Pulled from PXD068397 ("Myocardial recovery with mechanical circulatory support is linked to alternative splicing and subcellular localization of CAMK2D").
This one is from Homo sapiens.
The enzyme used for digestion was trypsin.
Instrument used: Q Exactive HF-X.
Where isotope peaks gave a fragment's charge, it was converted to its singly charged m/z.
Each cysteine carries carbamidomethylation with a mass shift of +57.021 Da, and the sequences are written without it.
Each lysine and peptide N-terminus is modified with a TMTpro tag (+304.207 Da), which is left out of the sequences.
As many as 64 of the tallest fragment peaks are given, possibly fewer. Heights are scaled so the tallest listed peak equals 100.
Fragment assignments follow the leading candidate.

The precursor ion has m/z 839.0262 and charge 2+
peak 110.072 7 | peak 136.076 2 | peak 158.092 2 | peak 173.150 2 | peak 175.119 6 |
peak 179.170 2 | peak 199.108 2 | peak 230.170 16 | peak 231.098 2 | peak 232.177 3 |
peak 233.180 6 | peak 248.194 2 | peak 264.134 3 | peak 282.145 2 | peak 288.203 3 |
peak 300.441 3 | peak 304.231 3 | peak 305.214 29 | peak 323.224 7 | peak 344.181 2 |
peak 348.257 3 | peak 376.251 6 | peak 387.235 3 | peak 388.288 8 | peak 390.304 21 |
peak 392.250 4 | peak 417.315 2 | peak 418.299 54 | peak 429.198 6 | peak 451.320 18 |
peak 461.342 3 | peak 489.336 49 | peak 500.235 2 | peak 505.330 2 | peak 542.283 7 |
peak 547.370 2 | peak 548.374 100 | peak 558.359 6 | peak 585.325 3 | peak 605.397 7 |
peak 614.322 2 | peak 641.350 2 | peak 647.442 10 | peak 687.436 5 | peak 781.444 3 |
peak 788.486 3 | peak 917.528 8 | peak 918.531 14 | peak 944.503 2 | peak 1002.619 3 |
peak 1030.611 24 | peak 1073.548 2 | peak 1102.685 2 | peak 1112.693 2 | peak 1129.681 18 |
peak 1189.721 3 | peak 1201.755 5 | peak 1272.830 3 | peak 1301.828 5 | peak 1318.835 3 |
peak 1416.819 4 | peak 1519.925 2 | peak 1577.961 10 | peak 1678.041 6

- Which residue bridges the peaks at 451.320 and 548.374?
  It works out to 97.054, which fits proline (P) (residue mass 97.053).

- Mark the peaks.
    451.32 y(1)
  548.37 y(2)
  647.44 y(3)
  418.30 b(1)
  489.34 b(2)
  687.44 b(4)
  788.49 b(5)
  917.53 b(6)
  1030.61 b(7)
  1129.68 b(8)
  390.30 a(1)
  461.34 a(2)
  1002.62 a(7)
  199.11 internal PT
  231.10 internal TE
  344.18 internal TEL
  429.20 internal PTTE
  542.28 internal PTTEL
  641.35 internal PTTELV
  305.21 whole tag

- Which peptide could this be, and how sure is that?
  IAPTTELVPK
Probability correct: 99%

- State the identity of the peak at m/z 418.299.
  The peak at m/z 418.299 belongs to b(1), i.e. the first residue (I), charge 1+.

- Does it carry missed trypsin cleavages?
  None present.

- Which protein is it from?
  Intermembrane lipid transfer protein VPS13A (VPS13A, Q96RL7), residues 1709 to 1718.